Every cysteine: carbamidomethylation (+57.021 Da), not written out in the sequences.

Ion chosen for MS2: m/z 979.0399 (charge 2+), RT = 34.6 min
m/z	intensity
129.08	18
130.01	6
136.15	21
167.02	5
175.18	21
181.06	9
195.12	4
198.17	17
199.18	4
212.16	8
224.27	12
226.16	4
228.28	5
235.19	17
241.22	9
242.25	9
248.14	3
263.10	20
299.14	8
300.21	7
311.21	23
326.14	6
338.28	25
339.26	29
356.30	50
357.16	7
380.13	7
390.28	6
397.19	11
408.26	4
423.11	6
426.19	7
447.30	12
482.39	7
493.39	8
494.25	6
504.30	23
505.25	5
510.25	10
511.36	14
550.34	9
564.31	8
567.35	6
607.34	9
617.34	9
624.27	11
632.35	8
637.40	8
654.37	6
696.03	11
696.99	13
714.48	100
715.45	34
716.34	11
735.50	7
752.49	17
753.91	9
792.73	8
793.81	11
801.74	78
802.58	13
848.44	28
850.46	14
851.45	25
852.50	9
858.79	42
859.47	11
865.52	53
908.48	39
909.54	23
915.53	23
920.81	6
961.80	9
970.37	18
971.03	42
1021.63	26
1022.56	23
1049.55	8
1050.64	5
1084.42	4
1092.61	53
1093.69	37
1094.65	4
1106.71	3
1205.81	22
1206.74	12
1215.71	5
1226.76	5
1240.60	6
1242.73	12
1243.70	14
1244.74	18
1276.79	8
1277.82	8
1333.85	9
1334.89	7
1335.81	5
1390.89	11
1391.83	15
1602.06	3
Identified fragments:
y1 +R: 175.18
y4 +SGA: 390.28
y5 +G: 447.30
y6 +G: 504.30
y7 +L: 617.34
y8 +P: 714.48
y9 +H: 851.45
y10 +G: 908.48
y11 +L: 1021.63
y11^2+: 511.36
y12 +A: 1092.61
y13 +I: 1205.81
y14 +A: 1276.79
y15 +G: 1333.85
y16 +G: 1390.89
y16^2+: 696.03
y18^2+ +PN: 801.74
y19^2+ +N: 858.79
b2 +KL: 242.25
b3 +N: 356.30
b5 +PN: 567.35
b6 +G: 624.27
b8 +GA: 752.49
b9 +I: 865.52
b11 +AL: 1049.55
b12 +G: 1106.71
b13 +H: 1243.70
y2-18: 228.28
b2-18: 224.27
b3-18: 338.28
b3-17: 339.26
b5-17: 550.34
b6-17: 607.34
b8-17: 735.50
b9-17: 848.44
b13-17: 1226.76
a13: 1215.71
precursor-18^2+: 970.37
b3 13C: 357.16
y6 13C: 505.25
y8 13C: 715.45
y9 13C: 852.50
y10 13C: 909.54
b11 13C: 1050.64
y12 13C: 1093.69
y13 13C: 1206.74
y14 13C: 1277.82
y15 13C: 1334.89
Suggested sequence: KLNPNGGAIALGHPLGGSGAR
Reliability: 0.99
Modified residues: none | Explained intensity: 64% | Bond coverage: 16 of 20 | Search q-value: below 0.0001 | From protein: Acyl-CoA dehydrogenase (MSMEG_5199, A0R2Q7) | Location: 329-349 | Protein's organism: Mycolicibacterium smegmatis | Stretches of unproven order: K1-L2, P4-N5, S18-A20

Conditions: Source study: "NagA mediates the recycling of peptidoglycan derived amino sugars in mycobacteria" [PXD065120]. The specimen is from Mycolicibacterium smegmatis. Recorded for this sample: material: whole cells; medium: Middlebrook 7H9; time: mid-exponential phase (OD600 0.8); genotype: wild type. The protease here was trypsin. Data were collected on Orbitrap Fusion. Fragments were measured at unit resolution, so match them within 0.5 m/z.